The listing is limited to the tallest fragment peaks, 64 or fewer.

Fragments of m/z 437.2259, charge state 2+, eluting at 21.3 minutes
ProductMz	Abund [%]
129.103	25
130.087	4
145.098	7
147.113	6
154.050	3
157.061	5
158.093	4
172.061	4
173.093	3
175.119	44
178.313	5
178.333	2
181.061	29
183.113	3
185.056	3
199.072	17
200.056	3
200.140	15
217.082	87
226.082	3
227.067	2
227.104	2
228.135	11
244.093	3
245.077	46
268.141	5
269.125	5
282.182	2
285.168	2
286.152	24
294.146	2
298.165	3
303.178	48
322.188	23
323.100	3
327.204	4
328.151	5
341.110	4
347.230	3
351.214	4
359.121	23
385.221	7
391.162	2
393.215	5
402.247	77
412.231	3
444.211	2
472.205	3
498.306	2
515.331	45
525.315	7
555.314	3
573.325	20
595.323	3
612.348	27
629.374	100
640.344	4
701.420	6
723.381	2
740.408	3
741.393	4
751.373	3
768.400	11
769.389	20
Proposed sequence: DENLVQR
Certainty: 0.99
Close rivals: none in contention
Modifications: none
Theoretical neutral mass: 872.4352 Da
Mass error: +2.3 ppm
Share of listed intensity explained: 69%
Backbone bonds with an ion: 5 of 6
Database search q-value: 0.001
Observed mass: 872.437 Da
Termini: one end was not made by the enzyme
Residues the ladder does not order: D1-E2
Peak annotations: 175.119 = y1 | 303.178 = y2 | 402.247 = y3 | 515.331 = y4 | 629.374 = y5 | 245.077 = b2 | 359.121 = b3 | 472.205 = b4 | 158.093 = y1-NH3 | 285.168 = y2-H2O | 286.152 = y2-NH3 | 385.221 = y3-NH3 | 498.306 = y4-NH3 | 612.348 = y5-NH3 | 740.408 = y6-H2O | 741.393 = y6-NH3 | 227.067 = b2-H2O | 341.110 = b3-H2O | 217.082 = a2 | 444.211 = a4 | 200.140 = int(NL-CO) | 226.082 = int(EN-H2O) | 228.135 = int(NL) | 244.093 = int(EN) | 327.204 = int(NLV)

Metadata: In vitro ubiquitinated recombinant DMC1 reduced with DTT, alkylated with acrylamide, FASP trypsin digestion; nanoLC (EASY-nLC 1200, C18) on Orbitrap Fusion Lumos, data-dependent HCD MS/MS. Conditions of this sample: organism: Arabidopsis thaliana; material: recombinant DMC1 protein purified from Escherichia coli; treatment: in vitro ubiquitination assay. Digestion was done with trypsin. The mass spectrometer used for acquisition was Orbitrap Fusion Lumos.